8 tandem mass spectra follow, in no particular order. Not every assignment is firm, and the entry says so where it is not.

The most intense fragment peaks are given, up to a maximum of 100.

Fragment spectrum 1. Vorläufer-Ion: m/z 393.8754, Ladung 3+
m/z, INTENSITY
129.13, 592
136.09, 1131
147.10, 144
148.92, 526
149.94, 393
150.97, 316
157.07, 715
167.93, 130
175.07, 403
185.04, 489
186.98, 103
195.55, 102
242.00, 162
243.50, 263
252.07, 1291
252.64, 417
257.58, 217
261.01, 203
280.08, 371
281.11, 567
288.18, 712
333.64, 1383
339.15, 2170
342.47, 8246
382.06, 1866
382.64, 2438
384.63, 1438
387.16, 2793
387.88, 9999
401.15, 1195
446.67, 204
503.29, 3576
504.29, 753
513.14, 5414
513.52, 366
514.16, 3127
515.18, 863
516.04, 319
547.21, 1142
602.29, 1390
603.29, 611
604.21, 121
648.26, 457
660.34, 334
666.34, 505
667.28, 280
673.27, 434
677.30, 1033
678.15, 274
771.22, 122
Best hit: RDELYSQIR
P(correct): 99%
Alternatives: -
Chemical formula: C50H82N16O17
Calculated mass: 1178.6044 Da
Explained intensity: 45%
Bonds covered: 6 of 8
Taxon: Saccharomyces cerevisiae
Measured neutral mass: 1178.604 Da
Matched peaks: prec-H2O^3 = 387.88, y4 or b8^2 = 503.29, b6^2 = 382.64, b5^2 = 339.15, y5^2 = 333.64, y4^2 = 252.07, b3 = 401.15, Imm-Y = 136.09, b5 = 677.30, y1-H2O = 157.07, y2 = 288.18, a1 = 129.13, y5 = 666.34, y1 = 175.07, y5+i = 667.28, b5+i = 678.15, b4^2 = 257.58, b7^2 = 446.67

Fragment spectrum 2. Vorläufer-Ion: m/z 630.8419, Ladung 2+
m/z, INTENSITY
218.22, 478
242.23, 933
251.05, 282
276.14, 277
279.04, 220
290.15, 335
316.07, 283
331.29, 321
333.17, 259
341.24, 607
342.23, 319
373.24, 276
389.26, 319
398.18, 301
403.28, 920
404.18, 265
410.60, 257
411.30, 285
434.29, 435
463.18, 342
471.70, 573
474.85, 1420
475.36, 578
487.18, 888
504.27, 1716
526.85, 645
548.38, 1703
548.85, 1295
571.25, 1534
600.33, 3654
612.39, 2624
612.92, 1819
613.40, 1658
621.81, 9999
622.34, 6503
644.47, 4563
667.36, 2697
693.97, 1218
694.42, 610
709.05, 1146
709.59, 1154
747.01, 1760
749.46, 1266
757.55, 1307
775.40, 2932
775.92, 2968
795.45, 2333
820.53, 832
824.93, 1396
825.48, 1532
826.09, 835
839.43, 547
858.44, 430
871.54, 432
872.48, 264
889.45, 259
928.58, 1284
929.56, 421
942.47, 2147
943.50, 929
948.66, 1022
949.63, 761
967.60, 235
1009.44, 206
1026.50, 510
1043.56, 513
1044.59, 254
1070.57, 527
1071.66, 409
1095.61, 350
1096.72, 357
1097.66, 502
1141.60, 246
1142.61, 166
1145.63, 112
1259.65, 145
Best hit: QGFGNLPICIAK
P(correct): 90%
Alternatives: -
Measured neutral mass: 1259.669 Da
Matched peaks: prec-H2O^2 = 621.81, y6 = 644.47, b6-NH3 = 600.33, b5 = 504.27, y7 = 757.55, y9 = 928.58, b5-NH3 = 487.18, b10 = 1043.56, b10-NH3 = 1026.50, b11-NH3 = 1097.66, y2 = 218.22, y4 = 434.29, y8 = 871.54, y9+i = 929.56, b11-H2O = 1096.72, y3 = 331.29, b3-NH3 = 316.07, b4-NH3 = 373.24, y8+i = 872.48, b3 = 333.17, b10+i = 1044.59

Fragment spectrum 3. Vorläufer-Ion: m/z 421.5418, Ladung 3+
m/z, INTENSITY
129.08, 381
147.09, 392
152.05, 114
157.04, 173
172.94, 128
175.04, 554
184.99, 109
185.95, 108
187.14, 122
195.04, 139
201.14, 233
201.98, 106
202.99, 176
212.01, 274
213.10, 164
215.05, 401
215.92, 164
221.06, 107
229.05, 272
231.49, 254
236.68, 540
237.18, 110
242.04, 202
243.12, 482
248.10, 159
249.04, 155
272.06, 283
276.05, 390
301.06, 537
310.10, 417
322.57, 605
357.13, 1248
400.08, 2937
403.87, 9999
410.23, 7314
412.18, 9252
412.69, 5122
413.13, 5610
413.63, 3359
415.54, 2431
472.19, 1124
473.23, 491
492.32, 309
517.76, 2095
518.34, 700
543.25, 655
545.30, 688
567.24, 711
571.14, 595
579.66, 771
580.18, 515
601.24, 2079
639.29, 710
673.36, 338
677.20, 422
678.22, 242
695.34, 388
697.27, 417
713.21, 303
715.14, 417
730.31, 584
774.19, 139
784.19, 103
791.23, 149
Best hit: KVDEEEEEKK
P(correct): 80%
Alternatives: -
Measured neutral mass: 1261.604 Da
Matched peaks: y3 = 403.87, prec-H2O^3 = 415.54, b5 = 601.24, b6-NH3^2 or b6-H2O^2 = 357.13, b4 = 472.19, y8^2 = 518.34, b6 = 730.31, b4+i = 473.23, y1 = 147.09

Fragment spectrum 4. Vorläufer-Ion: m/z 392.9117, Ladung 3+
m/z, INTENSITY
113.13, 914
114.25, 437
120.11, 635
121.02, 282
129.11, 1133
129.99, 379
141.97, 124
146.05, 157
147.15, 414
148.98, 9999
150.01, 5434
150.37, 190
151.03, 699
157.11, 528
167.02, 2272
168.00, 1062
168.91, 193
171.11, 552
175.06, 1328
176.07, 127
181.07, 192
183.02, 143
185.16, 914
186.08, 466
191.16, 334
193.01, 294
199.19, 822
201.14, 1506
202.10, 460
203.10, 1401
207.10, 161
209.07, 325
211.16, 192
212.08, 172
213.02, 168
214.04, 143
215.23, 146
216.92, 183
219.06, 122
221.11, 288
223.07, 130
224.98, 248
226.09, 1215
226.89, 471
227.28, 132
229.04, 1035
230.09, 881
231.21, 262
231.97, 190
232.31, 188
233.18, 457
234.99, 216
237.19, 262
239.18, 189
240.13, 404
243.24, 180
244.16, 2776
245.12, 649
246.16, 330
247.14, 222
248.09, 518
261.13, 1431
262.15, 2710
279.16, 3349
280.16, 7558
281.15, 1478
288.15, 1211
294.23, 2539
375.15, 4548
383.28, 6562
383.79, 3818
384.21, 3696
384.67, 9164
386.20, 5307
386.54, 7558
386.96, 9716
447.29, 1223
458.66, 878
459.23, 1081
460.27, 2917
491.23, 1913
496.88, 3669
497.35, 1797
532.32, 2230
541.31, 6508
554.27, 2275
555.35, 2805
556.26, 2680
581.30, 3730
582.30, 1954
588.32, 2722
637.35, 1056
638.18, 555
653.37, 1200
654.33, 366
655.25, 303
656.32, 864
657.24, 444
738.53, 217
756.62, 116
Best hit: IAVHVTVRGPK
P(correct): 99%
Alternatives: -
Chemical formula: C53H93N17O13
Calculated mass: 1175.7139 Da
Explained intensity: 19%
Bonds covered: 7 of 10
Measured neutral mass: 1175.713 Da
Matched peaks: prec-H2O^3 = 386.96, y9^2 = 496.88, y5^2 = 279.16, y2 = 244.16, b2-H2O = 167.02, y10^2 = 532.32, b5^2 = 261.13, y8^2 = 447.29, y2-H2O = 226.09, y1-H2O = 129.11, b2 = 185.16, a2 = 157.11, y1 = 147.15

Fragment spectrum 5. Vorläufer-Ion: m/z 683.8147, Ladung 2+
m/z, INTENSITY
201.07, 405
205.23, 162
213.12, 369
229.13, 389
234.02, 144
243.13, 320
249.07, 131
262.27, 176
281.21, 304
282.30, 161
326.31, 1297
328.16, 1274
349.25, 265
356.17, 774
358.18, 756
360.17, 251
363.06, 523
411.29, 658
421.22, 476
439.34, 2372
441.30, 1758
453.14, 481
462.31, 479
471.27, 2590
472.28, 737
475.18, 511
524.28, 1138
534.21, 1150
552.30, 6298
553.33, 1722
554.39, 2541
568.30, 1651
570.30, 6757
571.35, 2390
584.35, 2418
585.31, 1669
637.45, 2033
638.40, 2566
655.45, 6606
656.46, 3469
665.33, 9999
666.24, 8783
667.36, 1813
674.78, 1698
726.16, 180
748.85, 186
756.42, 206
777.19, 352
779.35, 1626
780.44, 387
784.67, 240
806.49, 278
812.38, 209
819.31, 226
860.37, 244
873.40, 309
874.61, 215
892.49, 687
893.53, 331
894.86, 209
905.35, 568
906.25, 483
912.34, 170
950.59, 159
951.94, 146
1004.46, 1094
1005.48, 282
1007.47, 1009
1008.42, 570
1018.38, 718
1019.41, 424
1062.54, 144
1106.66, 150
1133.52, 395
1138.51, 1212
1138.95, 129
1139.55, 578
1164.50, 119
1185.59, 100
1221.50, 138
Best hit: DLMDLCDVVESK
P(correct): 90%
Alternatives: -
Taxon: Saccharomyces cerevisiae
Measured neutral mass: 1365.615 Da
Matched peaks: prec-H2O^2 = 674.78, y7 = 779.35, y10 = 1138.51, b9 = 1004.46, y9 = 1007.47, y8 = 892.49, y9+i = 1008.42, b8 = 905.35, y3 = 363.06, b4 = 475.18, y4 = 462.31, a2 = 201.07, b10 = 1133.52, b2 = 229.13, y7+i = 780.44, y8+i = 893.53, b9+i = 1005.48, b7 = 806.49, b3 = 360.17

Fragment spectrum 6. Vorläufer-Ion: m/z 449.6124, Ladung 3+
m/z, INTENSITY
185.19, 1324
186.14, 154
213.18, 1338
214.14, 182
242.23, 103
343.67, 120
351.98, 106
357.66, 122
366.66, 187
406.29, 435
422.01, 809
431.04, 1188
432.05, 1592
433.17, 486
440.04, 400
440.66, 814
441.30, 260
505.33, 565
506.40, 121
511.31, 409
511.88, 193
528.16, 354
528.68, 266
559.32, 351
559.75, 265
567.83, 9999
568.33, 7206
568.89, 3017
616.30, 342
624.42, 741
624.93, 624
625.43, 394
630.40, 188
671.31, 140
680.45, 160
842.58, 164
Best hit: VIIKFLQVMQK
P(correct): 99%
Alternatives: -
Chemical formula: C64H111N15O14S
Calculated mass: 1345.8156 Da
Explained intensity: 45%
Bonds covered: 5 of 10
Measured neutral mass: 1345.815 Da
Matched peaks: y9^2 = 567.83, b2 = 213.18, a2 = 185.19, b7^2 = 422.01, y10^2 = 624.42, y4 = 505.33, y3 = 406.29, y8^2 = 511.31, b7 = 842.58, y4+i = 506.40

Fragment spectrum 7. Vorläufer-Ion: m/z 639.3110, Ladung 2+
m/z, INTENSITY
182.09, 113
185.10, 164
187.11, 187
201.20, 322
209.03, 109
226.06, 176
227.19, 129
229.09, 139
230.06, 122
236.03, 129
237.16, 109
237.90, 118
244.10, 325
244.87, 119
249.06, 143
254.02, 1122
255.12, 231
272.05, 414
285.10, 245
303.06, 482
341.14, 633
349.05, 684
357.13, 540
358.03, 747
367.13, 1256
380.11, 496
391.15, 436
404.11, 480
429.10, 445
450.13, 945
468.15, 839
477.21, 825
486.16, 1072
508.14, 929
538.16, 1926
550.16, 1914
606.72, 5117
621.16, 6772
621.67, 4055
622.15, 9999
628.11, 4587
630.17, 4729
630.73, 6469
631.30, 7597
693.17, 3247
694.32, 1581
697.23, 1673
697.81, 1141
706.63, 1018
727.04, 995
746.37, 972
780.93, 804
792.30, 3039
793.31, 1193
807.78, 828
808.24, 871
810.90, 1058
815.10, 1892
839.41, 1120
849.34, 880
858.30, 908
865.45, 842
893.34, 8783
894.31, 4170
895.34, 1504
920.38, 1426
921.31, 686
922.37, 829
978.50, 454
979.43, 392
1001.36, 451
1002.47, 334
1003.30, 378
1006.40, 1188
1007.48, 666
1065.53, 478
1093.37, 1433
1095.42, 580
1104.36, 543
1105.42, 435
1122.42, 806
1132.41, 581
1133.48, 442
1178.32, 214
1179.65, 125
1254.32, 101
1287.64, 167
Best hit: SPSITVNEFFH
P(correct): 99%
Alternatives: -
Chemical formula: C59H84N14O18
Calculated mass: 1276.6088 Da
Explained intensity: 34%
Bonds covered: 8 of 10
Taxon: Saccharomyces cerevisiae
Measured neutral mass: 1276.607 Da
Matched peaks: y7 = 893.34, prec-H2O^2 = 630.17, y7+i = 894.31, y5 = 693.17, y6 = 792.30, y9-H2O^2 = 538.16, y5+i = 694.32, y9 = 1093.37, b4-H2O = 367.13, y6+i = 793.31, y8 = 1006.40, b3-H2O = 254.02, b5 = 486.16, y3 = 450.13, b5-H2O = 468.15, b10 = 1122.42, y8+i = 1007.48, b10-H2O = 1104.36, a4 = 357.13, y2 = 303.06, b3 = 272.05, a3 = 244.10, y2-H2O = 285.10

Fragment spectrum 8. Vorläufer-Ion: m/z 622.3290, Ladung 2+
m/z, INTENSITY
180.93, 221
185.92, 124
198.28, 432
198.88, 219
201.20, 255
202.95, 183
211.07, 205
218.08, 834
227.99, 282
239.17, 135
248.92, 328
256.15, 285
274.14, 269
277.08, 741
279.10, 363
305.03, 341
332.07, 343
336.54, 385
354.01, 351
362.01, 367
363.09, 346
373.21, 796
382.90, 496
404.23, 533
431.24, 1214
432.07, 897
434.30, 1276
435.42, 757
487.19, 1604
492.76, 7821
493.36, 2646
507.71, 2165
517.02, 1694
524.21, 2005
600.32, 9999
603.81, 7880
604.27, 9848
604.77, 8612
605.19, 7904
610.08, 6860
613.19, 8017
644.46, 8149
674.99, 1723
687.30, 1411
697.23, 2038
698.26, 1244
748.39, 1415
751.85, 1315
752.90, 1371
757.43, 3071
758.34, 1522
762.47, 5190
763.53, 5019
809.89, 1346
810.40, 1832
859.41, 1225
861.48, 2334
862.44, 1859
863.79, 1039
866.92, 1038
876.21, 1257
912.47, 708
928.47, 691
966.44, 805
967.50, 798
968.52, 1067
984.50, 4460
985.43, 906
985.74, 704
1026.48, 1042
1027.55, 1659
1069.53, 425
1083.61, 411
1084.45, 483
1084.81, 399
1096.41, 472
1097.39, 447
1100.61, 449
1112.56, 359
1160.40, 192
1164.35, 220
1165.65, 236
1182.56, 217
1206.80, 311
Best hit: [-17.0265]-QGFGNLPICIAK
P(correct): 80%
Alternatives: [-17.0265]-QFGGNLPICIAK 5%
Measured neutral mass: 1242.643 Da
Matched peaks (top candidate): b6 = 600.32, y6 = 644.46, prec-H2O^2 = 613.19, y7 = 757.43, b7 = 697.23, b8 = 810.40, b5 = 487.19, y7+i = 758.34, y4 = 434.30, b10 = 1026.48, y2 = 218.08, b4 = 373.21, y9 = 928.47, a11 = 1069.53, y2-NH3 = 201.20

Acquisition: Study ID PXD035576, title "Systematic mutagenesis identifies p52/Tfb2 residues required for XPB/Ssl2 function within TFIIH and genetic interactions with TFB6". Source organism: Saccharomyces cerevisiae. Digestion protease: trypsin. Note that the instrument was Orbitrap Eclipse. Low-resolution MS/MS; allow 0.5 m/z on fragment masses.